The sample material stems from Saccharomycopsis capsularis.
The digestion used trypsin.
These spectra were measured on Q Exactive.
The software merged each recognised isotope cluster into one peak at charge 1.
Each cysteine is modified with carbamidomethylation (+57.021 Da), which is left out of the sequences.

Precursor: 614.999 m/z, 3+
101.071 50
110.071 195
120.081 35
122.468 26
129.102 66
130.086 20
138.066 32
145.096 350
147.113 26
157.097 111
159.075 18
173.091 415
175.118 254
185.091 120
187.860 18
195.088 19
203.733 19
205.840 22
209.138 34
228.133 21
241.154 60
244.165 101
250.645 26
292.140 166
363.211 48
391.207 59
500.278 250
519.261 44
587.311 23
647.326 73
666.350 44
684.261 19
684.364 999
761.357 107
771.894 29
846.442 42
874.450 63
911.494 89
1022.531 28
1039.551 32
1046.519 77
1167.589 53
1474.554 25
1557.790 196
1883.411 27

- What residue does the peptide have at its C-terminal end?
  Arginine, i.e. R.

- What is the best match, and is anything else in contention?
  TAIPGHVQQGGIPSPIDR
ID confidence: 0.99

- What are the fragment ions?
  684.364 (y6) | 173.091 (b2) | 145.096 (a2) | 175.118 (y1) | 500.278 (y4) | 1557.790 (y15) | 110.071 (imm H) | 292.140 (int PGH) | 185.091 (int PS) | 157.097 (int PS-CO) | 911.494 (y9) | 1046.519 (b11) | 647.326 (int PGHVQQ) | 391.207 (int PGHV) | 1167.589 (y11) | 101.071 (imm Q) | 519.261 (int PGHVQ) | 666.350 (y6-H2O) | 1039.551 (y10) | 1022.531 (y10-NH3) | 250.645 (y4^2+) | 587.311 (y5) | 228.133 (int VQ) | 195.088 (int GH)